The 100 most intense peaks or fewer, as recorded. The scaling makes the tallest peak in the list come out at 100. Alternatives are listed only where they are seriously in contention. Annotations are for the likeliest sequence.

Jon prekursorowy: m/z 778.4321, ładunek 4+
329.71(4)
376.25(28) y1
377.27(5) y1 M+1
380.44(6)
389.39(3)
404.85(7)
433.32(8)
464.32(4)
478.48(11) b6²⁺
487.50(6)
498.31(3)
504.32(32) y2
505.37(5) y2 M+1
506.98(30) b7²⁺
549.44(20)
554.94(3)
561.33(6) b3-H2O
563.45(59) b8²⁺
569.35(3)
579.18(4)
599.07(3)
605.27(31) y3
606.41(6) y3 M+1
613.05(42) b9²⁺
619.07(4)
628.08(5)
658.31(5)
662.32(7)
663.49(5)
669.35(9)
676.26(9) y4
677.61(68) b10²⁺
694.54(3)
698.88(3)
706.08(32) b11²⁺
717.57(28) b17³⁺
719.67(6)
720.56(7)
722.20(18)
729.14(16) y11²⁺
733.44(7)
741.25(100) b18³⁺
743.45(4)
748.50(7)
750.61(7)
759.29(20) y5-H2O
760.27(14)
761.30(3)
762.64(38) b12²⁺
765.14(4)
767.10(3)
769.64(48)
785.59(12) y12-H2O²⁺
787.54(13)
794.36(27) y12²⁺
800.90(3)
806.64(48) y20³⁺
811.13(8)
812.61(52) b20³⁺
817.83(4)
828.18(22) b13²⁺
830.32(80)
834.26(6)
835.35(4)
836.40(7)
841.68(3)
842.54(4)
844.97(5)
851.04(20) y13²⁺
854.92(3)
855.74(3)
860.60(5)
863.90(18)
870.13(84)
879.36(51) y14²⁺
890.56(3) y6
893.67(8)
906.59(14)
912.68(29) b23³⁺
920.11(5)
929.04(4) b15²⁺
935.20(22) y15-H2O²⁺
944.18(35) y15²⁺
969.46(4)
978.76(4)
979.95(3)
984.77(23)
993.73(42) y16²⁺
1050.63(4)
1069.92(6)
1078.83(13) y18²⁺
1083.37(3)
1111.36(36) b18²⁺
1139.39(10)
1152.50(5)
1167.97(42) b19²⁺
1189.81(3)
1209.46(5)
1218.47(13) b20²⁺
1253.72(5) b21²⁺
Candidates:
* [+229.1629]-VIHDNFGIVEGLMTTVH[+57.0215]AITATQK[+229.1629], probability 65%
Precursor neutral mass: 3109.699 Da

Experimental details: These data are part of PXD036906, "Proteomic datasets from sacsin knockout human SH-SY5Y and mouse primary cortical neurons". The material is from Mus musculus. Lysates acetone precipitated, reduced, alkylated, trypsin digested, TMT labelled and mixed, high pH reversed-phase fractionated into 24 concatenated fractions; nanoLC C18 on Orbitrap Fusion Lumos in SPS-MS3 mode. enzyme=trypsin. Acquired with CID fragmentation. Fragment masses are of low resolution, good to about 0.5 m/z.